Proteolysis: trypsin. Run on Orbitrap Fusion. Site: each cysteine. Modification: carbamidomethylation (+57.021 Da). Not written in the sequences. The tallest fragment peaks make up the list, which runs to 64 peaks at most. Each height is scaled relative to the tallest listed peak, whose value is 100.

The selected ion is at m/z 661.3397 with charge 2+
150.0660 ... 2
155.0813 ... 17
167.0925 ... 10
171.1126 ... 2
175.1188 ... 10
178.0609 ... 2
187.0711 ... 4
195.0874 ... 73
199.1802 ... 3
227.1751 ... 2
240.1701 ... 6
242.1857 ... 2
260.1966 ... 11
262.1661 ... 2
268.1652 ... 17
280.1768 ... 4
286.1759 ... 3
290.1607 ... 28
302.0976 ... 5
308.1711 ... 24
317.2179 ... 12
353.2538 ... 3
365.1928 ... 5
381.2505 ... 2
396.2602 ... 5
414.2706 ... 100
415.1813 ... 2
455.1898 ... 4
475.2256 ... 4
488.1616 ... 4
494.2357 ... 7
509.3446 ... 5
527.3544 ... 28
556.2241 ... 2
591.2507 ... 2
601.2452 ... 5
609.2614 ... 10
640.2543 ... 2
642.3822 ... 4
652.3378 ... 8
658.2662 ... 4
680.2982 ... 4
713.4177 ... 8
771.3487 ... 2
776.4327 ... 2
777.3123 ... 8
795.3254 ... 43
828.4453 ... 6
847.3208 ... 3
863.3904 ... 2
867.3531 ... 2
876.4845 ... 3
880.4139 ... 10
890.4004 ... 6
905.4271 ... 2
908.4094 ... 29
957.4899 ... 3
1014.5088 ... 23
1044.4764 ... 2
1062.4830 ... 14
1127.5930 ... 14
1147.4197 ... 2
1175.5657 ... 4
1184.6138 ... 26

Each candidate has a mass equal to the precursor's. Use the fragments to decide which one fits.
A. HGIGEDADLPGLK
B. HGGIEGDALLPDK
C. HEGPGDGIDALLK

A. Matched b and y ions: 21 for A, 8 for B and 4 for C.

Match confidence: 99%
Peak assignments: int PG = 155.08, a2 = 167.09, int GI = 171.11, int GE = 187.07, b2 = 195.09, y2-H2O = 242.19, y2 = 260.20, int LPG = 268.17, a3 = 280.18, b3-H2O = 290.16, int GED = 302.10, b3 = 308.17, y3 = 317.22, b4 = 365.19, int LPGL = 381.25, y4-H2O = 396.26, y4 = 414.27, int IGED = 415.18, b5 = 494.24, y5 = 527.35, b6-H2O = 591.25, b6 = 609.26, y6 = 642.38, parent-H2O²⁺ = 652.34, b7 = 680.30, y7 = 713.42, b8-H2O = 777.31, b8 = 795.33, y8 = 828.45, a9 = 880.41, b9-H2O = 890.40, b9 = 908.41, y9 = 957.49, y10 = 1014.51, b11-H2O = 1044.48, b11 = 1062.48, y11 = 1127.59, b12 = 1175.57, y12 = 1184.61